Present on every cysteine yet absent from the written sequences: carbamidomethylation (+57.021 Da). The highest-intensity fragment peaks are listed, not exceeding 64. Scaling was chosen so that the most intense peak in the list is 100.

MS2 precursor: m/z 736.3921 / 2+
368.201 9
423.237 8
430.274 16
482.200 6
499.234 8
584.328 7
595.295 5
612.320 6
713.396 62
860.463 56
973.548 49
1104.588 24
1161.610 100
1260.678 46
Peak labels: 430.274 is y4, 713.396 is y7 +PAD, 860.463 is y8 +F, 973.548 is y9 +L, 1104.588 is y10 +M, 1161.610 is y11 +G, 1260.678 is y12 +V, 499.234 is b5, 612.320 is b6 +L, 595.295 is b6-NH3
What it could be:
1) PNVGMLFPADAIAR [50%]
2) PNVGMIFPADAIAR [50%]
Measured neutral mass: 1470.770 Da

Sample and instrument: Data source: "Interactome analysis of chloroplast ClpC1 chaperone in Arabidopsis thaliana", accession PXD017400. The specimen is from Arabidopsis thaliana. Peptides were produced with trypsin as the protease. Spectra from Q Exactive.